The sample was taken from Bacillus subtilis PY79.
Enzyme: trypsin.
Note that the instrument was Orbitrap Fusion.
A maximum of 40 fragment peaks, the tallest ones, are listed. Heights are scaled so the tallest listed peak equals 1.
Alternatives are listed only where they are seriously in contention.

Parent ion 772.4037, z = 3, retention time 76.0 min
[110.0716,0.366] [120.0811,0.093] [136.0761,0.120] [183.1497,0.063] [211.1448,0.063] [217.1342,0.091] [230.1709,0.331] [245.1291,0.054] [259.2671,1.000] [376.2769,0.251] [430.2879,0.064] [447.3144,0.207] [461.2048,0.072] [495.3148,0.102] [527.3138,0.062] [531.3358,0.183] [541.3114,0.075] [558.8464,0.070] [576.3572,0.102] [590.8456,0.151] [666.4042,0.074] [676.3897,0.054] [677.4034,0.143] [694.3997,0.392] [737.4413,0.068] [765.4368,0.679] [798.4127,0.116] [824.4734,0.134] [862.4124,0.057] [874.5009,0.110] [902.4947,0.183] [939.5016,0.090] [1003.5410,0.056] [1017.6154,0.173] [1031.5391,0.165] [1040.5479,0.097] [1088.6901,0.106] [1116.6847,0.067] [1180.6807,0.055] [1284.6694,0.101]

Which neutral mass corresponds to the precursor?
2314.189 Da = 3 × (m/z − 1.00728).

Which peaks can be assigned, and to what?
[(376.2769, "y1"), (447.3144, "y2"), (576.3572, "y3"), (677.4034, "y4"), (824.4734, "y5"), (939.5016, "y6"), (1040.5479, "y7"), (1284.6694, "y9"), (430.2879, "b2"), (531.3358, "b3"), (694.3997, "b4"), (765.4368, "b5"), (902.4947, "b6"), (1031.5391, "b7"), (676.3897, "b4-H2O"), (666.4042, "a4"), (737.4413, "a5"), (874.5009, "a6"), (1003.5410, "a7"), (217.1342, "internal PF-CO"), (245.1291, "internal PF"), (461.2048, "internal PFTD"), (110.0716, "H immonium"), (120.0811, "F immonium"), (136.0761, "Y immonium"), (230.1709, "tag ion")]

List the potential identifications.
[+229.1629]-TVTYAHEPFTDFTEAK[+229.1629] (0.99)

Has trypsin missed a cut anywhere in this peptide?
Zero.

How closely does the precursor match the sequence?
The theoretical m/z is 772.4035, which gives an error of +0.2 ppm.

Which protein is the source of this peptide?
1-pyrroline-5-carboxylate dehydrogenase (rocA, P39634), residues 2 to 17.

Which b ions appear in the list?
b2, b3, b4, b5, b6 and b7.